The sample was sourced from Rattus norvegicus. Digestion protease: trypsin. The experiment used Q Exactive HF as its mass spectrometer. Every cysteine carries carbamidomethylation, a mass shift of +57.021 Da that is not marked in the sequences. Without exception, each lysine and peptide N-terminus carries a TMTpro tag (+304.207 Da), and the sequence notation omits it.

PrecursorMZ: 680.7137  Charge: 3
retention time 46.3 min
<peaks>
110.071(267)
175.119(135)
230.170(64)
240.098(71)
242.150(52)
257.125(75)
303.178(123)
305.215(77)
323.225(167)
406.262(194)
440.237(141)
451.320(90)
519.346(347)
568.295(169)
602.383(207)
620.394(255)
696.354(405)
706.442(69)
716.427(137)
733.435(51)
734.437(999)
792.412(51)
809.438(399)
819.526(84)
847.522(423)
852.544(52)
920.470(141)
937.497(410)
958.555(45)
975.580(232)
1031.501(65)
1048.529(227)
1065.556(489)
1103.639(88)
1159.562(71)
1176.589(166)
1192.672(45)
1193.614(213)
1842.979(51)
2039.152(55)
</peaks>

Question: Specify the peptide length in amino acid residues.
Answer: 14 amino acid residues.

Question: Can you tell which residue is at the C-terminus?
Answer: Residue: arginine (R).

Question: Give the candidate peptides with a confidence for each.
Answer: {"TITNLQQQIQQHQR": 0.99}

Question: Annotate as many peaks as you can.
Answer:
- b4, 734.437
- y8, 1065.556
- b5, 847.522
- y7, 937.497
- y5, 696.354
- y6, 809.438
- b2, 519.346
- H immonium, 110.071
- b3, 620.394
- b6, 975.580
- y8-NH3, 1048.529
- y9, 1193.614
- b3-H2O, 602.383
- b1, 406.262
- y4, 568.295
- y9-NH3, 1176.589
- y7-NH3, 920.470
- y3, 440.237
- b4-H2O, 716.427
- y1, 175.119
- y2, 303.178
- b7, 1103.639
- a5, 819.526
- cleaved tag, 305.215
- internal QQ, 257.125
- a4, 706.442
- internal LQ, 242.150
- y6-NH3, 792.412
- b6-NH3, 958.555

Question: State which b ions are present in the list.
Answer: b1, b2, b3, b4, b5, b6 and b7.

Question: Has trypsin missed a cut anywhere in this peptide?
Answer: It has none.

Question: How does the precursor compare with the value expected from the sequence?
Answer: Since the calculated m/z is 680.7138, the error works out to -0.2 ppm.

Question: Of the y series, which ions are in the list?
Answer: y1, y2, y3, y4, y5, y6, y7, y8 and y9.